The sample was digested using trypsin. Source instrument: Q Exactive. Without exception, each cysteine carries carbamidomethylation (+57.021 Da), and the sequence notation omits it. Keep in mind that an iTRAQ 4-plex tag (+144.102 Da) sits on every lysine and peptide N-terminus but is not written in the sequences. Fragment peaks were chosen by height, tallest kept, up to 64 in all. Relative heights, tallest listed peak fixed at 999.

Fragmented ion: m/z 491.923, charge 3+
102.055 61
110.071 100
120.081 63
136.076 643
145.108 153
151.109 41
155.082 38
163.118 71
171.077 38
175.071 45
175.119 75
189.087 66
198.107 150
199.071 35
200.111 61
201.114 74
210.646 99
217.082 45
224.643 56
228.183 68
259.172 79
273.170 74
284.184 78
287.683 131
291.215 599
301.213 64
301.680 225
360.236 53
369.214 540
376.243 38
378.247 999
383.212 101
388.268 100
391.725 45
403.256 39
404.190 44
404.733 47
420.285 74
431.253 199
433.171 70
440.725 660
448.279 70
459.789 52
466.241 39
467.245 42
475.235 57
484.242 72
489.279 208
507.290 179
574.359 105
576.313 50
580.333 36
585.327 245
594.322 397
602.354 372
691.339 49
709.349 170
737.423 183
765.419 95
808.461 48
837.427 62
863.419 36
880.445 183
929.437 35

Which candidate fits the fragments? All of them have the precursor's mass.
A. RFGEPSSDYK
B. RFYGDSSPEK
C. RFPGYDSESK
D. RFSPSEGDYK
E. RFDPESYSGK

C (RFPGYDSESK).

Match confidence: 99%
Fragment annotation: [(102.055, "immonium E"), (120.081, "immonium F"), (136.076, "immonium Y"), (145.108, "tag ion"), (151.109, "b1^2+"), (155.082, "int PG"), (189.087, "int SE-CO"), (199.071, "int SE-H2O"), (217.082, "int SE"), (224.643, "b2^2+"), (273.170, "b3^2+"), (291.215, "y1"), (301.213, "b1"), (301.680, "b4^2+"), (360.236, "y2-H2O"), (378.247, "y2"), (383.212, "b5^2+"), (420.285, "a2"), (431.253, "b2-NH3"), (433.171, "int PGYD"), (440.725, "b6^2+"), (448.279, "b2"), (475.235, "b7-H2O^2+"), (484.242, "b7^2+"), (489.279, "y3-H2O"), (507.290, "y3"), (574.359, "a4"), (576.313, "y4-H2O"), (585.327, "b4-NH3"), (594.322, "y4"), (602.354, "b4"), (691.339, "y5-H2O"), (709.349, "y5"), (737.423, "a5"), (765.419, "b5"), (863.419, "b6-NH3"), (880.445, "b6"), (929.437, "y7")]